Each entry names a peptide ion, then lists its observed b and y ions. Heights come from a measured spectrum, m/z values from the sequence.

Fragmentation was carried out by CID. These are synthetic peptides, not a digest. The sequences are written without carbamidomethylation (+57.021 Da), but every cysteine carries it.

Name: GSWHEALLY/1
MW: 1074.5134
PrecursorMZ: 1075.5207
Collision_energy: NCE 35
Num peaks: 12
331.140 1 b3
408.249 1 y3
468.199 2 b4
479.286 1 y4
597.242 7 b5
608.329 1 y5
668.279 13 b6
745.388 4 y6
781.363 50 b7
894.447 100 b8
931.467 1 y7
1018.499 1 y8

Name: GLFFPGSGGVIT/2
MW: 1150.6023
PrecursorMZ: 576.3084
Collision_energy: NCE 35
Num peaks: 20
171.113 1 b2
233.150 3 y2
318.181 25 b3
332.218 1 y3
389.239 1 y4
446.261 3 y5
465.250 47 b4
533.293 1 y6
562.302 5 b5
590.314 2 y7
619.324 1 b6
687.367 100 y8
706.356 4 b7
763.377 1 b8
820.399 1 b9
834.436 6 y9
919.467 7 b10
981.504 1 y10
1032.551 11 b11
1094.588 1 y11

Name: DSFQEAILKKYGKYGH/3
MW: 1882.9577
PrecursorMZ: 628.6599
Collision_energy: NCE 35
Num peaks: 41
203.066 2 b2
213.098 2 y2
252.632 1 y4++
281.143 1 y5++
350.135 2 b3
362.674 10 y6++
376.162 4 y3
426.722 10 y7++
478.193 3 b4
490.769 10 y8++
504.257 3 y4
516.772 1 b9++
547.311 11 y9++
561.278 100 y5
603.853 12 y10++
607.236 9 b5
639.372 15 y11++
662.351 7 b11++
678.273 5 b6
690.862 4 b12++
703.893 80 y12++
724.341 28 y6
754.909 3 b13++
767.922 81 y13++
791.357 6 b7
836.441 2 b14++
841.457 67 y14++
852.436 10 y7
864.951 23 b15++
884.973 1 y15++
904.441 4 b8
980.531 2 y8
1032.536 1 b9
1093.615 2 y9
1160.631 3 b10
1206.699 1 y10
1277.736 1 y11
1323.694 1 b11
1380.716 1 b12
1406.779 1 y12
1508.811 1 b13

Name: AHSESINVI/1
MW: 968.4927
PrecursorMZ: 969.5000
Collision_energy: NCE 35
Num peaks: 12
296.135 1 b3
345.213 1 y3
425.178 3 b4
458.297 1 y4
512.210 2 b5
545.329 1 y5
625.294 14 b6
674.372 1 y6
739.337 17 b7
761.404 2 y7
838.405 100 b8
898.463 1 y8